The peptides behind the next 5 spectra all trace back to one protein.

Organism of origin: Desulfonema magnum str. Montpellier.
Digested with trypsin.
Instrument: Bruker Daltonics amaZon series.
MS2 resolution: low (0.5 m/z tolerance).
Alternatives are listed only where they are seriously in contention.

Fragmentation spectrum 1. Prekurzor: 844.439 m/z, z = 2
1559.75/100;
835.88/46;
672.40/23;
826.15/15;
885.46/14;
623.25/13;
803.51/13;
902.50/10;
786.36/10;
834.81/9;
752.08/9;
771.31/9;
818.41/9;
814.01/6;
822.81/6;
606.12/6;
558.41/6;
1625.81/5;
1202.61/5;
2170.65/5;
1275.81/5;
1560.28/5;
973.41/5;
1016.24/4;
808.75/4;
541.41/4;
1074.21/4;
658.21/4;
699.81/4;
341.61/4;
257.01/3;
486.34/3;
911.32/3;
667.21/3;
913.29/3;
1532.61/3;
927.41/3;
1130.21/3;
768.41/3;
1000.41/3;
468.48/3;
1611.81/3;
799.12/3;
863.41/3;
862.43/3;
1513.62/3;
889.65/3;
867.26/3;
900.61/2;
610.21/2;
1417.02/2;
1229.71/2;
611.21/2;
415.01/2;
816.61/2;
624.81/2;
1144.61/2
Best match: KGSAAAHYVMGGPTANR
Estimated confidence: near certain
Other candidates: nothing close
Assignments: 1559.75 y16+, 672.40 y7+, 885.46 b9+, 623.25 b7+, 803.51 y8+, 902.50 y9+, 786.36 b8+, 752.08 y15++, 771.31 y16-H2O++, 558.41 y5+, 1202.61 y11+, 541.41 y5-NH3+, 486.34 b6+, 768.41 b8-H2O+, 1513.62 b16+

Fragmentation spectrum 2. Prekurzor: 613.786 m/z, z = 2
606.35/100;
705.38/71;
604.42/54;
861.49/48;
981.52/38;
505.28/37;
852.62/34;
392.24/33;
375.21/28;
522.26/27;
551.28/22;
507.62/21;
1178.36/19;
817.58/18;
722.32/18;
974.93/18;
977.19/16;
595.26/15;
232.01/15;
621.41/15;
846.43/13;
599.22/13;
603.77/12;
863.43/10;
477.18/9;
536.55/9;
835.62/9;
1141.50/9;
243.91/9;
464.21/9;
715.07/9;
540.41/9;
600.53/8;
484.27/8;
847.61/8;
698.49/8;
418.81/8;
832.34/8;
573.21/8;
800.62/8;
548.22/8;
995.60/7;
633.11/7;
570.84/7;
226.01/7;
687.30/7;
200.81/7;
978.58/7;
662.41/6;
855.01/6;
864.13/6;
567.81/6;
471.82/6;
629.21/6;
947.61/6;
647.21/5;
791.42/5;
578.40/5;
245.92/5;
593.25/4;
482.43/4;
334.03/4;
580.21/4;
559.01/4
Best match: MNEFVTLC[Carbamidomethyl]GR
Estimated confidence: near certain
Other candidates: nothing close
Assignments: 606.35 y5+, 705.38 y6+, 981.52 y8+, 505.28 y4+, 852.62 y7+, 392.24 y3+, 375.21 b3+, 522.26 b4+, 722.32 b6+, 621.41 b5+, 548.22 y9++, 995.60 b8+, 978.58 b8-NH3+, 593.25 a5+, 482.43 y8-H2O++

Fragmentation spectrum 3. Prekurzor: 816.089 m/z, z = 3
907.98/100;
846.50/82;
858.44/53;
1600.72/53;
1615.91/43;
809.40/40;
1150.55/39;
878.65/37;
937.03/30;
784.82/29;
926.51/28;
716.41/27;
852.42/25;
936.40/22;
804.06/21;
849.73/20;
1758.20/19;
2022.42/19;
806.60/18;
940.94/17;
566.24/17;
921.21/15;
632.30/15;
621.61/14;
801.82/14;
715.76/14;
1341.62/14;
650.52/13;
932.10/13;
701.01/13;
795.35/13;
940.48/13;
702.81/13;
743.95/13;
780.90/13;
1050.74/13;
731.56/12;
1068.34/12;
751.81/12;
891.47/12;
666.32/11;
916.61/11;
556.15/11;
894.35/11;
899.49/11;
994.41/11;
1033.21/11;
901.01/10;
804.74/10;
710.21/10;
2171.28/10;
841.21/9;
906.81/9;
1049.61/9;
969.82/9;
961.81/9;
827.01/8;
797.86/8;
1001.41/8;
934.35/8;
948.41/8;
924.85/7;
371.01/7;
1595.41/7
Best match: DRVPVVWFQDTSGIDVGDIAEK
Estimated confidence: near certain
Other candidates: nothing close
Assignments: 907.98 b16++, 846.50 y8+, 858.44 b15++, 1600.72 b14+, 1150.55 b21++, 852.42 b7+, 936.40 b17++, 849.73 b15-H2O++ or b15-NH3++, 940.94 y17++, 632.30 y6+, 1050.74 b19++, 731.56 y7+, 666.32 b6+, 994.41 b18++, 2171.28 b20+, 797.86 y15++, 371.01 b3+

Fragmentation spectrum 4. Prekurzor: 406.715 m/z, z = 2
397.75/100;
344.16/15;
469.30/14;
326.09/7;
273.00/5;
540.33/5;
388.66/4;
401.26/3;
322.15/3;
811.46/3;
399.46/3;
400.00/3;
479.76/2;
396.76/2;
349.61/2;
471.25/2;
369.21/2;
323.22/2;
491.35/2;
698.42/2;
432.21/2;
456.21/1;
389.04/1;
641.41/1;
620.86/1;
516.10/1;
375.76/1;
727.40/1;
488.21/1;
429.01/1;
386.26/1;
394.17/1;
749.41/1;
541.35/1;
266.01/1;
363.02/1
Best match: GGGTAFFR
Estimated confidence: near certain
Other candidates: nothing close
Assignments: 397.75 parent-H2O++, 344.16 b5+, 469.30 y3+, 326.09 b5-H2O+, 540.33 y4+, 322.15 y2+, 541.35 y4+ 13C

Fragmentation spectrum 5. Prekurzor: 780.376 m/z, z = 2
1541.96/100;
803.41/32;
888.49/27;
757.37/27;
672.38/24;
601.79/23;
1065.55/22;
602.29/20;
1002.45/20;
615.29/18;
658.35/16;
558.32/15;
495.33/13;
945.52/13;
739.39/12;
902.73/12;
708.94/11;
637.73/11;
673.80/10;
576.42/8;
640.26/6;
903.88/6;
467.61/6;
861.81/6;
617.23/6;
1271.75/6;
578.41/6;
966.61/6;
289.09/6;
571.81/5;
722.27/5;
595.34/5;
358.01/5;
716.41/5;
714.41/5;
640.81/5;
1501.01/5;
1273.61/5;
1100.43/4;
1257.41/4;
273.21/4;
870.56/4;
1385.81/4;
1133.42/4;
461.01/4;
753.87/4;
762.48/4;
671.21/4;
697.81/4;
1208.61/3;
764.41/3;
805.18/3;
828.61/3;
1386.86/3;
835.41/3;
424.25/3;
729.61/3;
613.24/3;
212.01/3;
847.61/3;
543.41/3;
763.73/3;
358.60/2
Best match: GSAAAHYVMGGPTANR
Estimated confidence: near certain
Other candidates: nothing close
Assignments: 803.41 y8+, 888.49 b9+, 757.37 b8+, 672.38 y7+, 601.79 y11++, 1065.55 y10+, 1002.45 b11+, 615.29 y6+, 658.35 b7+, 558.32 y5+, 495.33 b6+, 945.52 b10+, 739.39 b8-H2O+, 637.73 y12++, 640.26 b7-H2O+, 1271.75 b14+, 289.09 y2+, 1273.61 y12+, 870.56 b9-H2O+, 1385.81 b15+, 1386.86 b15+ 13C

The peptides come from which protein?
Glutaconyl-CoA decarboxylase, subunit alpha (gcdA, A0A975BV09).

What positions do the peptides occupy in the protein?
GGGTAFFR (165-172), MNEFVTLCGR (392-401), DRVPVVWFQDTSGIDVGDIAEK (402-423), KGSAAAHYVMGGPTANR (451-467), GSAAAHYVMGGPTANR (452-467).

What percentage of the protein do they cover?
The peptides include 57 of the 577 residues of the protein (10%).